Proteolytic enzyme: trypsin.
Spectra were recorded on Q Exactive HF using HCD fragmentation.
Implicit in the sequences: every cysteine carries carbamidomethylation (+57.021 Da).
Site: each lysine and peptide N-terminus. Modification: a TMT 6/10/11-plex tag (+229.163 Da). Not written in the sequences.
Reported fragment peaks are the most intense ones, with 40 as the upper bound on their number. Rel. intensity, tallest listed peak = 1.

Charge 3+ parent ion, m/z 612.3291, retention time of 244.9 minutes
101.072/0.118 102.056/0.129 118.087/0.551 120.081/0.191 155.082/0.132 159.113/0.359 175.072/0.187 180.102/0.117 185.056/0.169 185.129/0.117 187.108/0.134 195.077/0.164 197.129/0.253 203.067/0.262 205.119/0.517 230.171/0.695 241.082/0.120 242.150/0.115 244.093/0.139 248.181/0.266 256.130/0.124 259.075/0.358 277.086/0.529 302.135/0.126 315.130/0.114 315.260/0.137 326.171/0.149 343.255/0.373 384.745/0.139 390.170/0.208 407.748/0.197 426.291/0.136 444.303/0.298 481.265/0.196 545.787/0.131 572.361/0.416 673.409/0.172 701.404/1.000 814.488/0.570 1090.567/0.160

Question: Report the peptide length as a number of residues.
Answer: Peptide length = 15 residues.

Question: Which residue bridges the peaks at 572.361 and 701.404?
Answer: Gap 129.043: glutamate (E), residue mass 129.043.

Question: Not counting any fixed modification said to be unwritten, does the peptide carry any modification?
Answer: Yes: oxidation on M6.

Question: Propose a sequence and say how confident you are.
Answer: ITQELM[+15.9949]EIIAGADSV (firm)

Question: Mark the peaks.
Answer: b4 701.40, tag ion 230.17, b5 814.49, y1 118.09, int M[+15.9949]E 277.09, y2 205.12, b3 572.36, b1 343.26, int M[+15.9949]E-H2O 259.08, b2 444.30, int DS 203.07, int ELM[+15.9949] 390.17, int DS-CO 175.07, a4 673.41, int DS-H2O 185.06, b7 1090.57, int GAD 244.09, a1 315.26, b2-H2O 426.29, y2-H2O 187.11, Imm-E 102.06, y3-H2O 302.14, Imm-Q 101.07, int IA 185.13, int IAG 242.15, int AGAD 315.13

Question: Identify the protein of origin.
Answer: F-ATPase gamma subunit (ATPase, R1DKU4), residues 345 to 359.

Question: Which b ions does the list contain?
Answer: b1, b2, b3, b4, b5 and b7.

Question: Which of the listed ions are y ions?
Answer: y1 and y2.